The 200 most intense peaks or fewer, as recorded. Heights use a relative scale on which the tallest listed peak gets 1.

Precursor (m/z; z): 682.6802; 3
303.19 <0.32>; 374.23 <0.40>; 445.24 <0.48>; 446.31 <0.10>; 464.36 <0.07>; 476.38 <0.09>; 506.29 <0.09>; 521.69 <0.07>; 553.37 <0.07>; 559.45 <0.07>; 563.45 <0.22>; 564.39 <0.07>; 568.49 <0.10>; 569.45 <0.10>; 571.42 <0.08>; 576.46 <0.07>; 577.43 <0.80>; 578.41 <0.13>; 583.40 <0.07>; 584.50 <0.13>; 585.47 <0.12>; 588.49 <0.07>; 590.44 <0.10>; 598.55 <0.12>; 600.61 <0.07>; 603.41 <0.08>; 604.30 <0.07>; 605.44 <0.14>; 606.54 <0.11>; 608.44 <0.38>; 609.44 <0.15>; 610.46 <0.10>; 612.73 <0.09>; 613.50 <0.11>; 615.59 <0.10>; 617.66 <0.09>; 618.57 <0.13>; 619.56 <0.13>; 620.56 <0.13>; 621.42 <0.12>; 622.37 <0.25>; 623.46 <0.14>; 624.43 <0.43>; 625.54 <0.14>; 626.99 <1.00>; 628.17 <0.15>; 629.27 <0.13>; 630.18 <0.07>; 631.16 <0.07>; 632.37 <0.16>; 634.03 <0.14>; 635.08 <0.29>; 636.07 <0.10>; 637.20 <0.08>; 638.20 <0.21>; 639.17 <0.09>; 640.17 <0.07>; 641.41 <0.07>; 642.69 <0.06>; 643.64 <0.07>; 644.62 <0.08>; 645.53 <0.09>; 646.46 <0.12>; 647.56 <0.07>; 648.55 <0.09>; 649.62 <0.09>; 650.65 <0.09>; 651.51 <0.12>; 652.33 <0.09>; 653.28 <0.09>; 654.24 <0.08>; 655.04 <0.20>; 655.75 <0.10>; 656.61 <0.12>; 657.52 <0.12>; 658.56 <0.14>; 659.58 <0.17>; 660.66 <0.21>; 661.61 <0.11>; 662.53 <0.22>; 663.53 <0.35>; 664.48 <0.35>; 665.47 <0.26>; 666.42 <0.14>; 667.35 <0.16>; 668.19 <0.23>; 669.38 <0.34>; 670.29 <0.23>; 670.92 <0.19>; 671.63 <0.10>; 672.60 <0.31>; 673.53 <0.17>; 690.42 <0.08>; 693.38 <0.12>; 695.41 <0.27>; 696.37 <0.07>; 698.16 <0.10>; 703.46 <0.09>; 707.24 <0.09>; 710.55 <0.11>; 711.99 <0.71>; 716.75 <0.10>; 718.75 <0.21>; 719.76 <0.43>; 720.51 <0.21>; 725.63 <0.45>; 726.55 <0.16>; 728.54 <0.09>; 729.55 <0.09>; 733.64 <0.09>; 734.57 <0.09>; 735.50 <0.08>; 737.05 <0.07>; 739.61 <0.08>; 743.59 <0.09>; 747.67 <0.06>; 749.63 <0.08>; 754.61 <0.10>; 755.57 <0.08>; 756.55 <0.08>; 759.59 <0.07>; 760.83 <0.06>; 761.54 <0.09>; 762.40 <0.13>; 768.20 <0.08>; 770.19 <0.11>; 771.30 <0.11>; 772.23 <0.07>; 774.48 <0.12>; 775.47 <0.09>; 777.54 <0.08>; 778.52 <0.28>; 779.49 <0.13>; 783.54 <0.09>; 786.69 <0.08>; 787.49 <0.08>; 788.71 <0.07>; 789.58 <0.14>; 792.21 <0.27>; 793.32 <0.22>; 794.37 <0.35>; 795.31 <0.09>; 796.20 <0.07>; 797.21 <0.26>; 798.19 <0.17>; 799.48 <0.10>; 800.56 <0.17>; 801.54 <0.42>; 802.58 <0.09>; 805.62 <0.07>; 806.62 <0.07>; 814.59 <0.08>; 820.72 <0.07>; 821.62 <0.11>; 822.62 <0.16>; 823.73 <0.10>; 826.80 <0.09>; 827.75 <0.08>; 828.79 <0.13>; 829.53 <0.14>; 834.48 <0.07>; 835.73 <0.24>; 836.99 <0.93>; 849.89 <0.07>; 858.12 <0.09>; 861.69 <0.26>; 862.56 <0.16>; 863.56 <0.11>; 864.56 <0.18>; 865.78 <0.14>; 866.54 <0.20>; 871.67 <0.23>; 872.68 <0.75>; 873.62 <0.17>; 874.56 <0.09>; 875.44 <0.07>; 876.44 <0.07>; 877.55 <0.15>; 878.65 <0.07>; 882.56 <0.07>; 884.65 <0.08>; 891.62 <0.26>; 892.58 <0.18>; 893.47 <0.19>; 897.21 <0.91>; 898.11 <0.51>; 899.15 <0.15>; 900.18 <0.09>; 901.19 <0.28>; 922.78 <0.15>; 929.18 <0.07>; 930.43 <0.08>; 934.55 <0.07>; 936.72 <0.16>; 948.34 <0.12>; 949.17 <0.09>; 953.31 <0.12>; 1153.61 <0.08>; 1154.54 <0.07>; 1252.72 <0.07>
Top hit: DFNEALVH[Oxidation]QVVVAYAAGAR
Confidence: 55%
Neutral mass: 2045.019 Da
Annotated peaks:
- y3, 303.19
- y4, 374.23
- y5, 445.24
- y6, 608.44
- y8, 778.52
- y9, 877.55
- y16++, 835.73
- b4, 506.29
- b5, 577.43
- b6, 690.42
- b7, 789.58
- b11++, 635.08
- b13++, 719.76
- b14++, 801.54
- b15++, 836.99
- b16++, 872.68
- b17++, 901.19
- b18++, 936.72
- y5 iso1, 446.31
- b5 iso1, 578.41
- y6 iso1, 609.44
- y8 iso1, 779.49
- y9 iso1, 878.65

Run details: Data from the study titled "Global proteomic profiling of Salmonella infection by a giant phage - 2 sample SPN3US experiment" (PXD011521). Proteins were proteolysed with trypsin. Instrument = LTQ Orbitrap Velos. The fragment scans are low resolution (about ±0.5 m/z).